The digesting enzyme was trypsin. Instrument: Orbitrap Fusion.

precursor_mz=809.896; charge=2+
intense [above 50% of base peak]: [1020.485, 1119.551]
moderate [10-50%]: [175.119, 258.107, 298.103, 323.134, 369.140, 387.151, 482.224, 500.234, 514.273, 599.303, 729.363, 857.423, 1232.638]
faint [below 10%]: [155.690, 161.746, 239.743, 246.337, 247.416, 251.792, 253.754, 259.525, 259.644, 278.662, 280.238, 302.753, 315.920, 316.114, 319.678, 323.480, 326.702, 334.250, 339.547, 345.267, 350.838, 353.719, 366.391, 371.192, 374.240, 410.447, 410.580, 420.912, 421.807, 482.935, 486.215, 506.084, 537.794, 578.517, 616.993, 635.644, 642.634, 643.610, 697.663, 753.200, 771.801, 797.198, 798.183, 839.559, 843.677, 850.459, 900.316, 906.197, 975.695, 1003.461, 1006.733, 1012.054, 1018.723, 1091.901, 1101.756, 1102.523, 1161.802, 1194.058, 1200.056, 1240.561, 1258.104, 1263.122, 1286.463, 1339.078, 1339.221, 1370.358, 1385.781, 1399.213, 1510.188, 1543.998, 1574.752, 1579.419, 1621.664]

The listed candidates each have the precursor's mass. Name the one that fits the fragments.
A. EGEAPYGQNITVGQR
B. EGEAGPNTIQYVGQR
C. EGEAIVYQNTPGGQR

Option C, EGEAIVYQNTPGGQR.

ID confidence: 99%
Peaks accounted for: y_1 = 175.119; int GEA = 258.107; b_3-18 = 298.103; b_3 = 316.114; b_4-18 = 369.140; int GEAI = 371.192; b_4 = 387.151; b_5-18 = 482.224; b_5 = 500.234; y_5 = 514.273; b_6 = 599.303; y_7 = 729.363; y_8 = 857.423; y_9-17 = 1003.461; y_9 = 1020.485; y_10-17 = 1102.523; y_10 = 1119.551; y_11 = 1232.638